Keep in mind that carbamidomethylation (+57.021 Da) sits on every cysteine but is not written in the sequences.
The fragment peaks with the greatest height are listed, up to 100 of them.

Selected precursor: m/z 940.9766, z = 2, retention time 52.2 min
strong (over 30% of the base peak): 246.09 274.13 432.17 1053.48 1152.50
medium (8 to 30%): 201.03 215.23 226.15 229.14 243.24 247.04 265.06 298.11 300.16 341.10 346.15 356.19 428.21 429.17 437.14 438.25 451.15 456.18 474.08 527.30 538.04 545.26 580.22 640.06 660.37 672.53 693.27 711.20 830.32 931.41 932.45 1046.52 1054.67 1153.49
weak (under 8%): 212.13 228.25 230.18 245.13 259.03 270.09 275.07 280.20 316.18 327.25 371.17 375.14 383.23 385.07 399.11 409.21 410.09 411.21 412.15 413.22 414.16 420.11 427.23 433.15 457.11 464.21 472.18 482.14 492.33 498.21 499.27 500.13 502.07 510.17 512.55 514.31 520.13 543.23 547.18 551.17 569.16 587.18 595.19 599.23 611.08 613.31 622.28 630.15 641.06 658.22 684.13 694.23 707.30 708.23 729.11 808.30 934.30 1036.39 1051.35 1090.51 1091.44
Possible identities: {"CIYTPSLDTGILDGVTR": 0.99}
Elemental formula: C81H133N21O28S | Calculated monoisotopic mass: 1879.9350 Da | Cleavages seen: 11 of 16 | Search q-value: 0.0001 | From protein: Aminodeoxychorismate lyase (pabC, P28821) | Neutral mass: 1879.939 Da
Annotation:
mz,ion
375.14,y3
432.17,y4
547.18,y5
660.37,y6
830.32,y8
931.41,y9
1046.52,y10
580.22,y11++
672.53,y13++
274.13,b2
437.14,b3
538.04,b4
1051.35,b9
259.03,y2-NH3
520.13,b4-H2O
1090.51,b10-H2O
246.09,a2
409.21,a3
510.17,a4
433.15,y4 13C
932.45,y9 13C

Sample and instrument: Taxon: Bacillus subtilis subsp. subtilis NCIB 3610 = ATCC 6051 = DSM 10. The sample: strain: NCIB 3610; material: pellicle biofilm cells; time: 32 h. The digesting enzyme was trypsin. For these spectra the fragmentation method was HCD. Fragment tolerance: 0.5 m/z.